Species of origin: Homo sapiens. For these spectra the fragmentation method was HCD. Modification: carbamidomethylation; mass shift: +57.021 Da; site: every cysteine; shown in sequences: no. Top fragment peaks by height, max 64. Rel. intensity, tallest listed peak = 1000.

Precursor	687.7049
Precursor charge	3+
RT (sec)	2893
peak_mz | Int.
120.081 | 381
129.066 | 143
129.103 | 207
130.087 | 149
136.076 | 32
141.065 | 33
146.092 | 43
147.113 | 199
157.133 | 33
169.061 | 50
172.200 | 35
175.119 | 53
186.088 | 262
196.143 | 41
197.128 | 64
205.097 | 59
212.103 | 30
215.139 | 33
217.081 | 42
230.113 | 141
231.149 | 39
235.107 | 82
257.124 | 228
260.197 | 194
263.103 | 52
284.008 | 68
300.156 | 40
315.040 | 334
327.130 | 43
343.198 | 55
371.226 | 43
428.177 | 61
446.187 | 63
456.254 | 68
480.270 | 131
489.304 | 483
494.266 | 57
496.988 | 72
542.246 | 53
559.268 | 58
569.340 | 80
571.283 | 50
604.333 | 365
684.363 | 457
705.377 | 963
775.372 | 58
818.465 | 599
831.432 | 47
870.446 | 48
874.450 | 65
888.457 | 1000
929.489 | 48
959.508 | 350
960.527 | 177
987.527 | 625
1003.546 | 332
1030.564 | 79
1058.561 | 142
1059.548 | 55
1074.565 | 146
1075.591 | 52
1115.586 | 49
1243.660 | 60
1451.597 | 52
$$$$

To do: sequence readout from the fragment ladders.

A precursor at m/z 687.7049 with charge 3+ means a neutral mass of 2060.093 Da.

y series | from C-terminus | start H2O + H+ (19.018):
y1 147.113: +128.095 = K
y2 260.197: +113.084 = L/I
y4 489.304: +229.107 = a gap that may be Q + T (this step gives no order)
y5 604.333: +115.029 = D
y6 705.377: +101.044 = T
y7 818.465: +113.088 = L/I
y9 1003.546: +185.081 = a gap that may be A + N, or G + Q (this step gives no order)
y10 1074.565: +71.019 = A
Gap between the last y ion and the whole peptide (MH+): 986.54 = unidentified residues

b ions in order from the N-terminus, measured from a proton (1.007):
b(n) 569.340: +568.333 = unidentified residues
b(n) 684.363: +115.023 = D
b(n) 831.432: +147.069 = F
b(n) 888.457: +57.025 = G
b(n) 987.527: +99.070 = V
b(n) 1058.561: +71.034 = A
b(n) 1115.586: +57.025 = G
b(n) 1243.660: +128.074 = Q

From these steps alone: [gap 568.333]DFGVAGQLTD[gap 229.107]LK. Leu and Ile weigh the same, so both are written L.

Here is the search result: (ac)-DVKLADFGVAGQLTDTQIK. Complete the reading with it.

568.333: (ac)-DVKLA, 568.322 by calculation
229.107: TQ, 229.106 by calculation
The peptide's calculated mass is 2060.079 Da.

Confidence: 90%
Annotated peaks: {"b8": 888.46, "y6": 705.38, "b9": 987.53, "y7": 818.47, "y4": 489.30, "b6": 684.36, "Imm-F": 120.08, "y5": 604.33, "y9": 1003.55, "int(GQ)": 186.09, "int(AGQ)": 257.12, "y1-18": 129.10, "y1": 147.11, "y2": 260.20, "y1-17": 130.09, "y10": 1074.57, "int(AG)": 129.07, "b10": 1058.56, "int(TQ)": 230.11, "int(DF-28)": 235.11, "b5": 569.34, "a10": 1030.56, "int(LT-18)": 197.13, "b12": 1243.66, "int(FG)": 205.10, "b9(2+)": 494.27, "int(QLT)": 343.20, "int(DF)": 263.10, "b11": 1115.59, "b8-18": 870.45, "y8-17": 929.49, "b7": 831.43, "y3-17": 371.23, "int(TD)": 217.08, "int(LAD)": 300.16, "int(LT)": 215.14, "int(TQ-18)": 212.10}